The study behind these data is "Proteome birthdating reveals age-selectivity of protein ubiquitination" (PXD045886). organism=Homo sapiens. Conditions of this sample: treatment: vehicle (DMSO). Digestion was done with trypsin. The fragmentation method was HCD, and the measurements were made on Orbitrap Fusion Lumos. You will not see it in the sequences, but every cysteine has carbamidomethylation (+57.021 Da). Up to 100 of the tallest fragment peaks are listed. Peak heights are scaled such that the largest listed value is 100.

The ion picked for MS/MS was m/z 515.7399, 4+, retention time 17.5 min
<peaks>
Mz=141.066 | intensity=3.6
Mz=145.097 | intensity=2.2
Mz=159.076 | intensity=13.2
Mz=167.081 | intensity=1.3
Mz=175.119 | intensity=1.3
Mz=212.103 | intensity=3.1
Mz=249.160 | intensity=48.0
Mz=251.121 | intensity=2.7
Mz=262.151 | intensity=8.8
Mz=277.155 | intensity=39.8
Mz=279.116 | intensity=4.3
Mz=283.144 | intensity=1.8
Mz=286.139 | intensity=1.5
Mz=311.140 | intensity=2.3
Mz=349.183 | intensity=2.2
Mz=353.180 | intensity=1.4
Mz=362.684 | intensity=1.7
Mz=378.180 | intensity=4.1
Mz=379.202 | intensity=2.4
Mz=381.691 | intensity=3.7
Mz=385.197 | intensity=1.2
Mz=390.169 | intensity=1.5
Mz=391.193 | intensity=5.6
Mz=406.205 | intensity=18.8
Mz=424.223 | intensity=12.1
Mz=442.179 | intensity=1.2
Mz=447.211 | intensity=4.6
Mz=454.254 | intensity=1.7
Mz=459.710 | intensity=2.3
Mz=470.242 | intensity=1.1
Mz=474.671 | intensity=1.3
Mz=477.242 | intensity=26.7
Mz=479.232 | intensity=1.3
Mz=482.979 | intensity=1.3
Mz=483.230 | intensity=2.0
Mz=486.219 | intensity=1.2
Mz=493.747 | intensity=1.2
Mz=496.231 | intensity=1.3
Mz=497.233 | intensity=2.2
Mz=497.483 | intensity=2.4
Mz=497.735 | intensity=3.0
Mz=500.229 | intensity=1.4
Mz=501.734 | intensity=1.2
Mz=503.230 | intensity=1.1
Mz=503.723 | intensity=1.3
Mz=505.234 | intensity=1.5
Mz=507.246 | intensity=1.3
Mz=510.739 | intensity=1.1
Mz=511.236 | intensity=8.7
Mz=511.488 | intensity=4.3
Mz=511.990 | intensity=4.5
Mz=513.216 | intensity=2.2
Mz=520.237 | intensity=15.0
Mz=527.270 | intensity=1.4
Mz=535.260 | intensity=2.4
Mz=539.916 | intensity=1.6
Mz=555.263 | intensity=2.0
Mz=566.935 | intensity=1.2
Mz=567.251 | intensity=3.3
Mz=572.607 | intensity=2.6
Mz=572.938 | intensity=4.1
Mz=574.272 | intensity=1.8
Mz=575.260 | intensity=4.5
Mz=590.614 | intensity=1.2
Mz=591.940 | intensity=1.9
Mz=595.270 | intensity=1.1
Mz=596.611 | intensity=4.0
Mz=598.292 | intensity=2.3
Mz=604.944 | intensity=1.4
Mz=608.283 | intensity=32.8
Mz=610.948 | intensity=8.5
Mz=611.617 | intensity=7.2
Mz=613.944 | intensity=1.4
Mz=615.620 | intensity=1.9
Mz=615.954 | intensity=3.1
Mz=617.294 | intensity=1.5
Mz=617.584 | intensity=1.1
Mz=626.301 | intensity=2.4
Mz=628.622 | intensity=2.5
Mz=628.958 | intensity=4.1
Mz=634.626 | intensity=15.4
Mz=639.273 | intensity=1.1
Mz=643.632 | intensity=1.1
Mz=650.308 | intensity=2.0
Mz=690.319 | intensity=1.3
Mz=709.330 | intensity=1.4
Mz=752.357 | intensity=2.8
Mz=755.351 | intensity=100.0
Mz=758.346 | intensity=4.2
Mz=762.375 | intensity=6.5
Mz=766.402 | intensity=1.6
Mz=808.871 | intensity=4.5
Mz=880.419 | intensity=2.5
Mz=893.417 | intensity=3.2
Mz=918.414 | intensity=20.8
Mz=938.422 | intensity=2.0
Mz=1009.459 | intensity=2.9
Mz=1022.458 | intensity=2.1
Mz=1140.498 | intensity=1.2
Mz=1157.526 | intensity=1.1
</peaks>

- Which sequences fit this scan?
  GTADVTHDLQEMK[+114.0429]EESR (confidence 0.99)

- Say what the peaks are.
  y1: 175.119
y2: 262.151
y3: 391.193
y4: 520.237
y5: 762.375
y5++: 381.691
y6: 893.417
y6++: 447.211
y7: 1022.458
y11++: 758.346
y12++: 808.871
y13+++: 572.607
y14+++: 610.948
y15+++: 634.626
b2: 159.076
y8-NH3++: 567.251
b2-H2O: 141.066
b3-H2O: 212.103
b8-H2O++: 390.169
b10-H2O++: 510.739
b11-H2O++: 575.260
parent-H2O++++: 511.236
parent-NH3++++: 511.488
internal ADV: 286.139
internal DLQE: 486.219
internal EMK[+114.0429]: 503.230
y13+++ isotope: 572.938
Another precursor seems to contribute: IYFMAGSSR, charge 2, m/z 516.25; its peaks: b2 277.155, y3 349.183, y4 406.205, b3 424.223, y5 477.242, b4 555.263, y6 608.283, b5 626.301, y7 755.351, y8 918.414